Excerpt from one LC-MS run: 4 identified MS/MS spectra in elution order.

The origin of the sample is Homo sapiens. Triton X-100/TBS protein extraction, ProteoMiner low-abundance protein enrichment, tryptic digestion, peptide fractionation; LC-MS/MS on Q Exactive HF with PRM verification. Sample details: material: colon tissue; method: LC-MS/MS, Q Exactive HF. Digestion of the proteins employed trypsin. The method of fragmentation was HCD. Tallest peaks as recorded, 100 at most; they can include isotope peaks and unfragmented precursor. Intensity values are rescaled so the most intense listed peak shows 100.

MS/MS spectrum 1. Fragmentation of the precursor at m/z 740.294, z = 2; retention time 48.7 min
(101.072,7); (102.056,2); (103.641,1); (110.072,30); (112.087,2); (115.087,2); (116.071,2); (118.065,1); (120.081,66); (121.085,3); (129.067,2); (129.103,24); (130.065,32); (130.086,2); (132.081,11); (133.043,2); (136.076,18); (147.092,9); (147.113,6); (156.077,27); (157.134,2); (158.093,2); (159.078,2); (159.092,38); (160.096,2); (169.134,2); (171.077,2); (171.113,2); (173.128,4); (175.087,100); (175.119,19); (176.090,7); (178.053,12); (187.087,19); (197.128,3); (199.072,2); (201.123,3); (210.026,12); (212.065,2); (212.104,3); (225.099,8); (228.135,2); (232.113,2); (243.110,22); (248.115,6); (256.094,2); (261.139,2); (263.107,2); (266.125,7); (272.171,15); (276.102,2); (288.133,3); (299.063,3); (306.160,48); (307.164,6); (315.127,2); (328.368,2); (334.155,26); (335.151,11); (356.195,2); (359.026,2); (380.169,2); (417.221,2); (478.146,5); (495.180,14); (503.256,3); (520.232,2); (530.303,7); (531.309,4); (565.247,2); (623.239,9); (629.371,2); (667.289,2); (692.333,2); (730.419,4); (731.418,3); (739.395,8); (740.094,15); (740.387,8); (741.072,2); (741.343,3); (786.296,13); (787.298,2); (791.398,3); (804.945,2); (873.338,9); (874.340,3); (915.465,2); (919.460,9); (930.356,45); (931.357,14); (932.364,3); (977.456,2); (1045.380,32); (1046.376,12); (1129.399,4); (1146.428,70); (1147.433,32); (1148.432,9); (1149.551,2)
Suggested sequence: FWTDGSYQC[Carbamidomethyl]C[Carbamidomethyl]R - almost certain
Theoretical neutral mass: 1478.5707 Da
Observed mass: 1478.573 Da
Fragment ions:
immonium Q: 101.072
immonium R-NH3: 112.087
immonium F: 120.081
immonium F M+1: 121.085
immonium C(cam): 133.043
immonium Y: 136.076
y1-NH3: 158.093
immonium W: 159.092
immonium W M+1: 160.096
y1: 175.119
internal WT: 288.133
a2: 306.160
a2 M+1: 307.164
b2: 334.155
y2: 335.151
y3: 495.180
y4: 623.239
y5: 786.296
y5 M+1: 787.298
y6: 873.338
y6 M+1: 874.340
y7: 930.356
y7 M+1: 931.357
y7 M+2: 932.364
y8: 1045.380
y8 M+1: 1046.376
y9-NH3: 1129.399
y9: 1146.428
y9 M+1: 1147.433
y9 M+2: 1148.432

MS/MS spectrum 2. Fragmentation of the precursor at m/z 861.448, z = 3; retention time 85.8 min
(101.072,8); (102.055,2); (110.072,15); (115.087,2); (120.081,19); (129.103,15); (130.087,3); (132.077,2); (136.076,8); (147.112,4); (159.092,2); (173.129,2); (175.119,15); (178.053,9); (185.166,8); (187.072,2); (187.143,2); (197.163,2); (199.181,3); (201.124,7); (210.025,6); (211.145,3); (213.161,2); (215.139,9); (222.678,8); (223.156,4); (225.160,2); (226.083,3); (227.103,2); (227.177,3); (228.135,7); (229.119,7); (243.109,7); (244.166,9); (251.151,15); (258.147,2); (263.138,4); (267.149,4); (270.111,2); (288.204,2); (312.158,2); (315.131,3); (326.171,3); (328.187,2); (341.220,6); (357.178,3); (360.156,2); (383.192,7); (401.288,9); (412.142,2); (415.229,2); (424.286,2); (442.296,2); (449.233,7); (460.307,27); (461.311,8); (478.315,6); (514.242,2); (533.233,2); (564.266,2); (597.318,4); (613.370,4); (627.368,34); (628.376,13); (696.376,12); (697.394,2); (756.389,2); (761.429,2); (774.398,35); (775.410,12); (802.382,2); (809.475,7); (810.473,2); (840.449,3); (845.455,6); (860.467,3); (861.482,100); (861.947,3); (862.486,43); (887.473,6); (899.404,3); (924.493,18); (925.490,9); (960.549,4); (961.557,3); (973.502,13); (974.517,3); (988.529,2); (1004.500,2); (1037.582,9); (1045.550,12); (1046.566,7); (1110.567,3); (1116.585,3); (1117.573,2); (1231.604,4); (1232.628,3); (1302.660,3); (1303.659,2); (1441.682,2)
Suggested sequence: HLFAQVLDINQADAGTLPLDSSQK with an M+1 precursor - highly likely
Theoretical neutral mass: 2580.3184 Da
Observed mass: 2581.322 Da (M+1 peak)
Fragment ions:
immonium Q: 101.072
immonium H: 110.072
immonium F: 120.081
y1-H2O: 129.103
y1-NH3: 130.087
y1: 147.112
a2: 223.156
b2: 251.151
y2-NH3: 258.147
internal QAD: 315.131
internal PLD: 326.171
internal VLD: 328.187
internal QVL: 341.220
y4: 449.233
y5: 564.266
b5: 597.318
b6: 696.376
y7-H2O: 756.389
y7: 774.398
b7: 809.475
b7 M+1: 810.473
y8: 887.473
b8: 924.493
b8 M+1: 925.490
y9: 988.529
b9: 1037.582
y10: 1045.550
b21 2+: 1110.567
y11: 1116.585
y12: 1231.604
y13: 1302.660
y13 M+1: 1303.659

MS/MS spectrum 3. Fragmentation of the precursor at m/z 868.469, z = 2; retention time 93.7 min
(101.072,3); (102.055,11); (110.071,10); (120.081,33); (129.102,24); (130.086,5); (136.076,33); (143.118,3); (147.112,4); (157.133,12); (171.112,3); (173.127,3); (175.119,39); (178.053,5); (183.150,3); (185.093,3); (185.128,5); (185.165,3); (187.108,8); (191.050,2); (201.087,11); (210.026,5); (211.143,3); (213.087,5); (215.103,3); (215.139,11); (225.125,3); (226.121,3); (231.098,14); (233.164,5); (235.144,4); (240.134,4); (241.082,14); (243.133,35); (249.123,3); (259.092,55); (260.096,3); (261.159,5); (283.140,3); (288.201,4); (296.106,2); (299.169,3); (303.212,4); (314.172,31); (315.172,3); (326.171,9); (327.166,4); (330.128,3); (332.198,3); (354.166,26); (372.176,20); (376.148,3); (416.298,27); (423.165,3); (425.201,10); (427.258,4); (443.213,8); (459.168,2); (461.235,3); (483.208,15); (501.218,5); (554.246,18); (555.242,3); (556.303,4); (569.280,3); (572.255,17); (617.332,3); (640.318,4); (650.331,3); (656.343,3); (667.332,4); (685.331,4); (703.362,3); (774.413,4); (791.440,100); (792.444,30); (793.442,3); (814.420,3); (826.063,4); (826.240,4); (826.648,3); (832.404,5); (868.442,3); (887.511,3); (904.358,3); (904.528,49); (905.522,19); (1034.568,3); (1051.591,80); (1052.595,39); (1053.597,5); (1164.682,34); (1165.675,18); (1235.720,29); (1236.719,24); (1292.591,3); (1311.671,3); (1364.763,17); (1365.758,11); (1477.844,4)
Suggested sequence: EELEALFLPYDLKR - almost certain
Theoretical neutral mass: 1734.9192 Da
Observed mass: 1734.923 Da
Fragment ions:
a1: 102.055
immonium F: 120.081
immonium Y: 136.076
internal AL-CO: 157.133
y1: 175.119
internal LP-CO: 183.150
internal AL: 185.128
internal EA: 201.087
internal LP: 211.143
internal EL-CO: 215.139
internal EL-H2O: 225.125
a2: 231.098
internal LF-CO: 233.164
b2-H2O: 241.082
internal EL: 243.133
b2: 259.092
b2 M+1: 260.096
internal LF: 261.159
y2: 303.212
internal LEA: 314.172
internal LEA M+1: 315.172
internal ALF: 332.198
b3-H2O: 354.166
b3: 372.176
internal PYD: 376.148
y3: 416.298
internal LEAL: 427.258
internal ELEA: 443.213
b4-H2O: 483.208
b4: 501.218
b5-H2O: 554.246
b5: 572.255
internal PYDLK: 617.332
b6-H2O: 667.332
b6: 685.331
y6-NH3: 774.413
y6: 791.440
y6 M+1: 792.444
y6 M+2: 793.442
b7: 832.404
y7-NH3: 887.511
y7: 904.528
y8-NH3: 1034.568
y8: 1051.591
y8 M+1: 1052.595
y8 M+2: 1053.597
y9: 1164.682
y9 M+1: 1165.675
y10: 1235.720
y10 M+1: 1236.719
y11: 1364.763
y11 M+1: 1365.758
y12: 1477.844

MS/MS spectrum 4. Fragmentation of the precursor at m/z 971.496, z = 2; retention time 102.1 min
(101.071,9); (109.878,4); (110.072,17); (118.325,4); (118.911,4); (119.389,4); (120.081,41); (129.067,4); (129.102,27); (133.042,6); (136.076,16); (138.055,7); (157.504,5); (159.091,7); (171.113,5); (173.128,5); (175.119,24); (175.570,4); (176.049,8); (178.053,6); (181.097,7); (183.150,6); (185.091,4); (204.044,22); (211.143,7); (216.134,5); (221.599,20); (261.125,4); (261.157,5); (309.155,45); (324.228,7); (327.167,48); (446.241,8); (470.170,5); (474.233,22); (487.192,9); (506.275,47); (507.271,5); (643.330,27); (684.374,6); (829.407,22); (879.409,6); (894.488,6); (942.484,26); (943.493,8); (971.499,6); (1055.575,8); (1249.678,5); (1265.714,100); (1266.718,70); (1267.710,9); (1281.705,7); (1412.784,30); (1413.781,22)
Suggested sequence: [Carbamyl]-C[Carbamidomethyl]PTQFPLILWHPYAR - almost certain
Theoretical neutral mass: 1940.9720 Da
Observed mass: 1940.977 Da
Fragment ions:
immonium Q: 101.071
immonium H: 110.072
immonium F: 120.081
immonium C(cam): 133.042
immonium Y: 136.076
immonium W: 159.091
y1: 175.119
a1: 176.049
internal PL-CO: 183.150
b1: 204.044
internal PL: 211.143
internal PY: 261.125
internal PTQ-H2O: 309.155
internal PLI: 324.228
internal PTQ: 327.167
internal PTQF: 474.233
y4: 506.275
y5: 643.330
internal PTQFPL: 684.374
y6: 829.407
prec 2+: 971.499
y8: 1055.575
y10: 1265.714
y10 M+1: 1266.718
y11: 1412.784
y11 M+1: 1413.781